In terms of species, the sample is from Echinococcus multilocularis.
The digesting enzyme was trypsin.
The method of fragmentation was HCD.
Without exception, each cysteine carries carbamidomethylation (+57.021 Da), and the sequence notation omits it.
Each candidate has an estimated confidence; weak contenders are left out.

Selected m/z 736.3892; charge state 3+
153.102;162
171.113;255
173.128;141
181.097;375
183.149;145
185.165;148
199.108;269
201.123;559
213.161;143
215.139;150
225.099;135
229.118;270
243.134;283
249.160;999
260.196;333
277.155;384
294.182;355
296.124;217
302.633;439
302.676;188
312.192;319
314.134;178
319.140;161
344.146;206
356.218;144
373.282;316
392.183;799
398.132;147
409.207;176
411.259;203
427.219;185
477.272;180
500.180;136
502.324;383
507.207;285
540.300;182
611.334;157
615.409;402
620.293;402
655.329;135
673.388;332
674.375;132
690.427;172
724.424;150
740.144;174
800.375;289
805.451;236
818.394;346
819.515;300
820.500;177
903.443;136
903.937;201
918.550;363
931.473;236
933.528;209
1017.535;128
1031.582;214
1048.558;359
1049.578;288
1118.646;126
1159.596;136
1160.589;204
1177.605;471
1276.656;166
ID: LYDIDPTLVEDNGFLELLK
Chance of being right: 0.99
PTMs: none; Chemical formula: C102H159N21O33; Mass error: +2.2 ppm; Bond coverage: 12 of 18; From protein: AP complex subunit beta (EmuJ_000240100, A0A087W1W6); Position in protein: 161-179; Neutral mass: 2206.146 Da
Identified fragments: 249.160 -> a2 | 260.196 -> y2 | 277.155 -> b2 | 294.182 -> int PTL-H2O | 296.124 -> int DPT-H2O | 312.192 -> int PTL | 314.134 -> int DPT | 319.140 -> int NGF | 344.146 -> int DID | 356.218 -> int LEL | 373.282 -> y3 | 392.183 -> b3 | 411.259 -> int PTLV | 427.219 -> int IDPT | 502.324 -> y4 | 507.207 -> int YDID | 540.300 -> int PTLVE | 615.409 -> y5 | 620.293 -> b5 | 655.329 -> int PTLVED | 800.375 -> b7-H2O | 818.394 -> b7 | 931.473 -> b8 | 933.528 -> y8 | 1048.558 -> y9 | 1159.596 -> b10 | 1160.589 -> y10-NH3 | 1177.605 -> y10